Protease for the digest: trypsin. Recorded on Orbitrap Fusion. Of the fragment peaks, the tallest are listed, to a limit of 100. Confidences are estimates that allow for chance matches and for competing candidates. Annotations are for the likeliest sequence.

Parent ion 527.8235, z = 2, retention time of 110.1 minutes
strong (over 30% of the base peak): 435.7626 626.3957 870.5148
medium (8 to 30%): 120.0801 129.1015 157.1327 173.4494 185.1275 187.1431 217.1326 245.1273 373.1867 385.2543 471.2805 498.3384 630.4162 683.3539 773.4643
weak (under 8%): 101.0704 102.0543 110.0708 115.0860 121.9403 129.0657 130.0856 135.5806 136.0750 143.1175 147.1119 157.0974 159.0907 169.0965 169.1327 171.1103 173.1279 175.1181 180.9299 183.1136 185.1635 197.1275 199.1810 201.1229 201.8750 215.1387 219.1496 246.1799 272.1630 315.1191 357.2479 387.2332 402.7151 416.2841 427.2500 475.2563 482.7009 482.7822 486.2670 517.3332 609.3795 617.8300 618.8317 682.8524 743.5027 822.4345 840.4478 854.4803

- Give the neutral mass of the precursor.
  Subtract 1.00728 from the m/z and multiply the result by 2: 1053.632 Da.

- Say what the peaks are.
  175.1181,y1
385.2543,y3
498.3384,y4
626.3957,y5
773.4643,y6
387.2332,y6 2+
870.5148,y7
435.7626,y7 2+
471.2805,y8 2+
185.1275,b2
427.2500,y7-NH3 2+
157.1327,a2
169.0965,int AP
217.1326,int PF-CO
245.1273,int PF
373.1867,int PFQ
486.2670,int PFQL
101.0704,imm(Q)
120.0801,imm(F)

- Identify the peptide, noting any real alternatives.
  - IAPFQLPIR | 99%
Likely also present: VPVPTGSTTILTAVVK/3 at m/z 528.32, with y1 147.1119, b2 197.1275, y2 246.1799, y4 416.2841, y5 517.3332, y6 630.4162, y7 743.5027, b9 840.4478